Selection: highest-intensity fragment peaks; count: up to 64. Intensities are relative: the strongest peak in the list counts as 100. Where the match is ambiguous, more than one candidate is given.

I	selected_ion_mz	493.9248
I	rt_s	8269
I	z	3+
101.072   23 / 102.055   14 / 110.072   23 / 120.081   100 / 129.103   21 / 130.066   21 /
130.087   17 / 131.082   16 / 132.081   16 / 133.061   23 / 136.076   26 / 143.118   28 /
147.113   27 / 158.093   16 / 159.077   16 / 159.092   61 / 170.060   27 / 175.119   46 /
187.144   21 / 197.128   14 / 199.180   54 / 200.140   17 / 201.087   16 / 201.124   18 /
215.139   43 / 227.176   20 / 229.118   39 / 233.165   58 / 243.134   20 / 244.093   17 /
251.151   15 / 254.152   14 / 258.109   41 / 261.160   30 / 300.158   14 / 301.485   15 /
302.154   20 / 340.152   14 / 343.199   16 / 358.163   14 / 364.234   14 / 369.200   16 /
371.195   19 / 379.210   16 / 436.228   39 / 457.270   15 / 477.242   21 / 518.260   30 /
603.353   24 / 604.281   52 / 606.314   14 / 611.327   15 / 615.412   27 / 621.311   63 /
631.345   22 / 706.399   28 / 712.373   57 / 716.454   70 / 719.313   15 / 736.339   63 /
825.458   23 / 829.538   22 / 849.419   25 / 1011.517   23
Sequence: FIAEGIIDQGGGFR
Confidence: firm, 99%
Molecular formula: C67H102N18O20
Share of listed intensity explained: 40%
Cleavages seen: 8 of 13
Precursor neutral mass: 1478.753 Da
Stretches of unproven order: F1-I2, A3-G5, Q9-G10, G12-F13
Peaks accounted for: [(175.119, "y1"), (379.210, "y3"), (436.228, "y4"), (621.311, "y6"), (736.339, "y7"), (849.419, "y8"), (261.160, "b2"), (518.260, "b5"), (631.345, "b6"), (158.093, "y1-NH3"), (604.281, "y6-NH3"), (719.313, "y7-NH3"), (233.165, "a2"), (603.353, "a6"), (258.109, "internal AEG"), (300.158, "internal EGI"), (371.195, "internal IAEG"), (101.072, "imm(Q)"), (102.055, "imm(E)"), (120.081, "imm(F)")]

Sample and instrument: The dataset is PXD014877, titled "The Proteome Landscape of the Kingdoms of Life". Conditions of this sample: organism: Gallus gallus; fraction: high-pH fraction 7. Digestion enzyme: trypsin. Spectra were recorded on Q Exactive using HCD fragmentation.